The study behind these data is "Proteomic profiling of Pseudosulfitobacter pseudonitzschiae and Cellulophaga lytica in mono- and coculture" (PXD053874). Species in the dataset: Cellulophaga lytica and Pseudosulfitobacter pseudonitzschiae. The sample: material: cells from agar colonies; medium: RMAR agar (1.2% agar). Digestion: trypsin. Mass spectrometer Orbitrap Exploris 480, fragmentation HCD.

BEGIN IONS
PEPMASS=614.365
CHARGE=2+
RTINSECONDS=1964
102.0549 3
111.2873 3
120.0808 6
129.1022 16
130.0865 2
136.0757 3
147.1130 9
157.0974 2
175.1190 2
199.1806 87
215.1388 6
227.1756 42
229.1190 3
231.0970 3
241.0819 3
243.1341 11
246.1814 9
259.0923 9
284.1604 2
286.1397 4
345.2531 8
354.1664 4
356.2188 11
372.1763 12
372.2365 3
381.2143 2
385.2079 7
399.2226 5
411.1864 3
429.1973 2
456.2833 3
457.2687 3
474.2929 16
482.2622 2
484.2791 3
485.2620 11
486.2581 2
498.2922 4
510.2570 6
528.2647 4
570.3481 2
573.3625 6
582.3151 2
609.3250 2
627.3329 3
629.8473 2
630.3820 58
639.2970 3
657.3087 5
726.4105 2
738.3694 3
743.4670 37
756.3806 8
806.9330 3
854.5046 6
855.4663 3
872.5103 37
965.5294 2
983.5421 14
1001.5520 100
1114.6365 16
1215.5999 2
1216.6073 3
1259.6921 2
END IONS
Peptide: LLEELGVEVVK
Match confidence: 0.99
Other contenders: none found
Mods: none
Elemental formula: C56H98N12O18
Calculated monoisotopic mass: 1226.7122 Da
Protein: Phosphoglucosamine mutase (Celly_2816, F0RBI3)
Position in protein: 201-211
Organism: Cellulophaga lytica
Observed mass: 1226.715 Da
Residues whose order the peaks leave open: none
Matched peaks:
- 1001.5520: y9
- 199.1806: a2
- 630.3820: y6
- 227.1756: b2
- 743.4670: y7
- 872.5103: y8
- 1114.6365: y10
- 129.1022: y1-H2O
- 474.2929: y4
- 983.5421: y9-H2O
- 372.1763: internal LEE
- 485.2620: b4
- 356.2188: b3
- 243.1341: internal LE
- 259.0923: internal EE
- 246.1814: y2
- 147.1130: y1
- 345.2531: y3
- 385.2079: internal GVEV
- 215.1388: internal LE-CO
- 573.3625: y5
- 854.5046: y8-H2O
- 399.2226: internal ELGV
- 354.1664: internal LEE-H2O
- 286.1397: internal GVE
- 241.0819: internal EE-H2O
- 457.2687: y4-NH3
- 372.2365: y7^2
- 231.0970: internal EE-CO
- 229.1190: internal VE
- 456.2833: y4-H2O
- 102.0549: immonium E
- 130.0865: y1-NH3
- 157.0974: internal GV
- 429.1973: internal EELG